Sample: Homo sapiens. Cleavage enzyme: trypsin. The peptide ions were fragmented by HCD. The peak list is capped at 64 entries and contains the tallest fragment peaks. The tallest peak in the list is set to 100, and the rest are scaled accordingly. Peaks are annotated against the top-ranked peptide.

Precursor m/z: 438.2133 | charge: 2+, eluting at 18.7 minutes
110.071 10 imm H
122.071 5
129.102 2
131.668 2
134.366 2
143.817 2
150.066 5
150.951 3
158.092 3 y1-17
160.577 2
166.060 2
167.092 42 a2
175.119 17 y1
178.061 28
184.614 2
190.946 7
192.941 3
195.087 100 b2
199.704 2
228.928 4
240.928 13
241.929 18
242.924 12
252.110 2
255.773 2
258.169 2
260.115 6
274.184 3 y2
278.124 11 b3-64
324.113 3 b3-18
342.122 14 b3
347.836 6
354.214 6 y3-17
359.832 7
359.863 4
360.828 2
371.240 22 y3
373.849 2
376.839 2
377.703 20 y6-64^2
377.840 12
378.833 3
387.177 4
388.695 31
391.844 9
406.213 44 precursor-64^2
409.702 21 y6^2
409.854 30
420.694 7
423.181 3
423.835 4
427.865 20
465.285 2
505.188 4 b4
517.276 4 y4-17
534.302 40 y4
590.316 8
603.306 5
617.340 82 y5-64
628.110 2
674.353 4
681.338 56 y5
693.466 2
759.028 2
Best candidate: GHM(+15.99)YPVR - firm
Chemical formula: C38H58N12O10S; Explained intensity: 63%; Cleavages seen: 6 of 6; From protein: P-selectin glycoprotein ligand 1 (SELPLG, Q14242); Organism: Homo sapiens; Order taken from the database: none